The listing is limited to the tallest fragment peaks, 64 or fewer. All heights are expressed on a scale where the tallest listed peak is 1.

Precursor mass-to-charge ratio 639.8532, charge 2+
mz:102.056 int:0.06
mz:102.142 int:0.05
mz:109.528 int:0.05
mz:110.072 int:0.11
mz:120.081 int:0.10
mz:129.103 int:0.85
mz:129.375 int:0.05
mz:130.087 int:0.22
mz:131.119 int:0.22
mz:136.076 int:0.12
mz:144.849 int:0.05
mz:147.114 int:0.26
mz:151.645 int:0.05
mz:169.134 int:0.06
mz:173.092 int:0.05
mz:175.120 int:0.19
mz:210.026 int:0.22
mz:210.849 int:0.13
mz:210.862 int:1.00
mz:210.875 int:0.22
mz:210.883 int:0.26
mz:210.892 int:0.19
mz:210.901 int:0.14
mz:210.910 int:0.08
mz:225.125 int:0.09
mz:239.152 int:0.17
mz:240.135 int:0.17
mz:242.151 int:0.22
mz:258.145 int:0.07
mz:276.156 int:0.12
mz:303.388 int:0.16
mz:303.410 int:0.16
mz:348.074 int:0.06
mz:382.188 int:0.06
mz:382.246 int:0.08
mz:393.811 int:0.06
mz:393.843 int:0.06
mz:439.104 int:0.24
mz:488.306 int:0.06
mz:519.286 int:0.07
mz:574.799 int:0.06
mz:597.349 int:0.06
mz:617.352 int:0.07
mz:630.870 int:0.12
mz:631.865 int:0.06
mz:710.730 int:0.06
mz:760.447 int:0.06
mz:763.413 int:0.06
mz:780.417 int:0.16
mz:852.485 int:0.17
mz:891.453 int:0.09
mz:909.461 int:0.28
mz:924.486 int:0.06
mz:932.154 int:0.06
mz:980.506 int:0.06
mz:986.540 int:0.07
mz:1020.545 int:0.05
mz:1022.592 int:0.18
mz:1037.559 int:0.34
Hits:
1. LQKEYEVLEK, 0.99
Formula: C58H95N13O19
Monoisotopic mass: 1277.6867 Da
Precursor error: +4.0 ppm
Matched intensity: 36%
Bonds covered: 7 of 9
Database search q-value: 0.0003
From protein: Tubulin-specific chaperone A (Tbca, Q9V9U7)
Protein's organism: Drosophila melanogaster
Measured neutral mass: 1277.692 Da
Residues the ladder does not order: L1-Q2, V7-L8
Explained peaks:
mz:102.056 int:0.06 Imm-E
mz:102.142 int:0.05 ?
mz:109.528 int:0.05 ?
mz:110.072 int:0.11 ?
mz:120.081 int:0.10 ?
mz:129.103 int:0.85 y(1)-H2O
mz:129.375 int:0.05 ?
mz:130.087 int:0.22 y(1)-NH3
mz:131.119 int:0.22 ?
mz:136.076 int:0.12 Imm-Y
mz:144.849 int:0.05 ?
mz:147.114 int:0.26 y(1)
mz:151.645 int:0.05 ?
mz:169.134 int:0.06 ?
mz:173.092 int:0.05 ?
mz:175.120 int:0.19 ?
mz:210.026 int:0.22 ?
mz:210.849 int:0.13 ?
mz:210.862 int:1.00 ?
mz:210.875 int:0.22 ?
mz:210.883 int:0.26 ?
mz:210.892 int:0.19 ?
mz:210.901 int:0.14 ?
mz:210.910 int:0.08 ?
mz:225.125 int:0.09 b(2)-NH3
mz:239.152 int:0.17 ?
mz:240.135 int:0.17 ?
mz:242.151 int:0.22 b(2)
mz:258.145 int:0.07 y(2)-H2O
mz:276.156 int:0.12 y(2)
mz:303.388 int:0.16 ?
mz:303.410 int:0.16 ?
mz:348.074 int:0.06 ?
mz:382.188 int:0.06 ?
mz:382.246 int:0.08 ?
mz:393.811 int:0.06 ?
mz:393.843 int:0.06 ?
mz:439.104 int:0.24 ?
mz:488.306 int:0.06 y(4)
mz:519.286 int:0.07 y(8)++
mz:574.799 int:0.06 y(9)-NH3++
mz:597.349 int:0.06 ?
mz:617.352 int:0.07 y(5)
mz:630.870 int:0.12 ?
mz:631.865 int:0.06 ?
mz:710.730 int:0.06 ?
mz:760.447 int:0.06 ?
mz:763.413 int:0.06 ?
mz:780.417 int:0.16 y(6)
mz:852.485 int:0.17 ?
mz:891.453 int:0.09 y(7)-H2O
mz:909.461 int:0.28 y(7)
mz:924.486 int:0.06 ?
mz:932.154 int:0.06 ?
mz:980.506 int:0.06 ?
mz:986.540 int:0.07 ?
mz:1020.545 int:0.05 ?
mz:1022.592 int:0.18 ?
mz:1037.559 int:0.34 y(8)

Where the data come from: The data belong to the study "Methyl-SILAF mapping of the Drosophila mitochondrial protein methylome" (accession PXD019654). Material from Drosophila melanogaster was analysed. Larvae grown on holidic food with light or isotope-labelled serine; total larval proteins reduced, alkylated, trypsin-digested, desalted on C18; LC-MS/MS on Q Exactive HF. Cleavage enzyme: trypsin. The peptide ions were fragmented by HCD.